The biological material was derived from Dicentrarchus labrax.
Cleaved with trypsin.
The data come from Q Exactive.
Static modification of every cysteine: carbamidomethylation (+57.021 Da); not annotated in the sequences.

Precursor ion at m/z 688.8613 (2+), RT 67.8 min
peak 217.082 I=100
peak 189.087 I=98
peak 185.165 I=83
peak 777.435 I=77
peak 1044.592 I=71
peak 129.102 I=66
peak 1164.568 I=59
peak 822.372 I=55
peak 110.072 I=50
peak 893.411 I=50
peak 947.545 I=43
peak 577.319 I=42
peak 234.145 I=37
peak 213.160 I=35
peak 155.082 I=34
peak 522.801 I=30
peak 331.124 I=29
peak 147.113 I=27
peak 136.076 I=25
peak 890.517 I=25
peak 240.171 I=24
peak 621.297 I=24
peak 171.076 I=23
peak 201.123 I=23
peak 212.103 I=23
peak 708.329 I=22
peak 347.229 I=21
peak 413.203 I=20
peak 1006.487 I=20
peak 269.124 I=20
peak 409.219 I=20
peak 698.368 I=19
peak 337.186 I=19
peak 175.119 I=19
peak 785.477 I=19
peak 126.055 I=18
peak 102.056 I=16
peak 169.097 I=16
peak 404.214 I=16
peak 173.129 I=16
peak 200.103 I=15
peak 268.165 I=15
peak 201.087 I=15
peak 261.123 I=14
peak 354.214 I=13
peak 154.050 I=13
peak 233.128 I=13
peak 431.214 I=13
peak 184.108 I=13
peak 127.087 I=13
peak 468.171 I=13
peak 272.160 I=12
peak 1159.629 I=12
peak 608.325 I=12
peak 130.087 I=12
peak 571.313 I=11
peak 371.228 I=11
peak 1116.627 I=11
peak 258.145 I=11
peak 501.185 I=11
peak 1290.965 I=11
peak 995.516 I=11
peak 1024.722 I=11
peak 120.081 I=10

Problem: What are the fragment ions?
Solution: 175.119 y1, 409.219 y3, 621.297 y5, 708.329 y6, 822.372 y7, 893.411 y8, 1006.487 y9, 1164.568 y11, 213.160 b2, 371.228 b4, 185.165 a2, 272.160 internal IGT, 120.081 F immonium

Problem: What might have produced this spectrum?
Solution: VIGTLANSPDFSR
How sure: high, 99%

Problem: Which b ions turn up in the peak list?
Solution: b2 and b4.

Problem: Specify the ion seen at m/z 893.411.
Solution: You are looking at y8 at m/z 893.411, which corresponds to the last 8 residues (ANSPDFSR), charge 1+.